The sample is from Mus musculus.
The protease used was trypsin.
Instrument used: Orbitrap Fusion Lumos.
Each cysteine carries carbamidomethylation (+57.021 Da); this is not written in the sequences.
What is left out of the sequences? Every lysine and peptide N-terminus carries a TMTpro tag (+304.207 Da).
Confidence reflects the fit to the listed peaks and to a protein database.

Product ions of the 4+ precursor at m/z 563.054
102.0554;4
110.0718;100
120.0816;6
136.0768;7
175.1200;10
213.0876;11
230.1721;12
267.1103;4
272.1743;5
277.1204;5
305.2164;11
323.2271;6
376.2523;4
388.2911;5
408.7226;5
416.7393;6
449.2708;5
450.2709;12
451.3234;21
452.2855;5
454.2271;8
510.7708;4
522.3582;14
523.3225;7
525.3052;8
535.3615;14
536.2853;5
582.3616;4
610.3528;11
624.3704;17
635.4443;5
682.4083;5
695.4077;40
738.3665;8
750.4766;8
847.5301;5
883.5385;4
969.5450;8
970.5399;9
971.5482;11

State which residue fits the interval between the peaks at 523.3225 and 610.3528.
With a residue mass of 87.0320, serine (S) matches the gap of 87.0303.

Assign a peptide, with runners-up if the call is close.
FASHCLMNHPDLAK
ID confidence: 99%

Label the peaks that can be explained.
451.3234 (y1), 522.3582 (y2), 635.4443 (y3), 750.4766 (y4), 847.5301 (y5), 452.2855 (b1), 523.3225 (b2), 610.3528 (b3), 454.2271 (b5++), 510.7708 (b6++), 582.3616 (a3), 213.0876 (internal-PD), 110.0718 (immonium H), 120.0816 (immonium F), 305.2164 (intact tag)

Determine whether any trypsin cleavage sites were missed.
Zero missed sites.

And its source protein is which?
Sister chromatid cohesion protein PDS5 homolog A (Pds5a, Q6A026), residues 345 to 358; number of other genes with the same peptide: 1.

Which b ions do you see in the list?
b1, b2, b3, b5 and b6.